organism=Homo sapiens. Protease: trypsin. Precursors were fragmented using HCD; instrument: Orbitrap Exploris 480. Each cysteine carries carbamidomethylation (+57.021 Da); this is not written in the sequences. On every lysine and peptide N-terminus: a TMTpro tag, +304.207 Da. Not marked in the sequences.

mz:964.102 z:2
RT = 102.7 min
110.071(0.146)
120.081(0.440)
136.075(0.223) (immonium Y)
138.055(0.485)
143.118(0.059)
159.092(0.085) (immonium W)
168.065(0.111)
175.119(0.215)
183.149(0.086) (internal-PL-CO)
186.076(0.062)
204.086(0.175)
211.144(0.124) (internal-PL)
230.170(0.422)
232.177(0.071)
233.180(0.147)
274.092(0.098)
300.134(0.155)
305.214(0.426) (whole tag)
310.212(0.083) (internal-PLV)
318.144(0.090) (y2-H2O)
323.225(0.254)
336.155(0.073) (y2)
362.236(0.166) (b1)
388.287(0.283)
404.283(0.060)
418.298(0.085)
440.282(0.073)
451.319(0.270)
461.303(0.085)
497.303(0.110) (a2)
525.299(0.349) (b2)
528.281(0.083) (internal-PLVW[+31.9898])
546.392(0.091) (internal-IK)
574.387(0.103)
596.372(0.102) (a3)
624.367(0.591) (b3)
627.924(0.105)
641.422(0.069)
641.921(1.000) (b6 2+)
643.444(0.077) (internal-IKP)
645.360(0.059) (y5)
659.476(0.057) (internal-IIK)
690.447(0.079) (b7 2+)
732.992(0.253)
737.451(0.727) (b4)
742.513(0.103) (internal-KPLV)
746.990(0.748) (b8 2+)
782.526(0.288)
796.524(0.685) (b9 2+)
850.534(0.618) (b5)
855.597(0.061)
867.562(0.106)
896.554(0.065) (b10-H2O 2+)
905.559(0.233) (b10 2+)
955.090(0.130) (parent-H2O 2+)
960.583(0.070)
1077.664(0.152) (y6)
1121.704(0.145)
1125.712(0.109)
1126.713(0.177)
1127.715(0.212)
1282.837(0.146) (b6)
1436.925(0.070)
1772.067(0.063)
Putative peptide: GYVIIKPLVW[+31.9898]V (high)
Mods: dioxidation on W10
Calculated mass: 1926.1840 Da
Intensity explained: 58%
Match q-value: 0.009
From protein: Serum amyloid P-component (APCS, P02743)
Protein positions: 213-223
Residues the ladder does not order: none